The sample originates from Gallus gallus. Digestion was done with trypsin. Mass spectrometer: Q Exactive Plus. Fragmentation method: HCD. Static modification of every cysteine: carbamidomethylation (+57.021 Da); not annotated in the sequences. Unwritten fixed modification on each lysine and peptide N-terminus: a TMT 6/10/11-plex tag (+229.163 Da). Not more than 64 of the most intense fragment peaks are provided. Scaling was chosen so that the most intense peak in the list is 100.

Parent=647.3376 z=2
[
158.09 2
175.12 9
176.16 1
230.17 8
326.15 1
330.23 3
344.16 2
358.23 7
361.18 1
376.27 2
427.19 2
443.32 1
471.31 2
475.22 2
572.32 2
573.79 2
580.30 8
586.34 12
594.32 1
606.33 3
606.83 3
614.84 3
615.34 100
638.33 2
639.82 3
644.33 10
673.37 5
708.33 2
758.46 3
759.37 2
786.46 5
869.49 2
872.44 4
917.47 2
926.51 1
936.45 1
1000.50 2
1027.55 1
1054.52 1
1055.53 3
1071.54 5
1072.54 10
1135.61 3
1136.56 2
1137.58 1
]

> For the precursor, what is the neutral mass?
Take the m/z, subtract 1.00728, multiply what remains by 2, and you get 1292.661 Da.

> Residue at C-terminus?
Residue: arginine (R).

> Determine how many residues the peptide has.
Peptide length = 9 residues.

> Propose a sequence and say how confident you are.
QLDSLM(+15.99)GER
How sure: 99%
Also possible: -

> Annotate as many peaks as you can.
{"p-CH4SO++": 615.34, "b3": 586.34, "y6-CH4SO": 644.33, "y1": 175.12, "whole tag": 230.17, "b1": 358.23, "b4": 673.37, "b5": 786.46, "y8-CH4SO": 872.44, "a5": 758.46, "a1": 330.23, "y1-NH3": 158.09, "b6-CH4SO": 869.49, "y7-CH4SO": 759.37, "y3-NH3": 344.16, "b2": 471.31, "p-H2O++": 638.33, "y6": 708.33, "y3": 361.18, "a2": 443.32, "b7-CH4SO": 926.51, "y8": 936.45}

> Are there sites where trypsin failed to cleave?
No, none.

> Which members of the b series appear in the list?
b1, b2, b3, b4 and b5.

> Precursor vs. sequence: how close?
From the calculated m/z, 647.3371, an error of +0.7 ppm follows.

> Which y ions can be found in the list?
y1, y3, y6 and y8.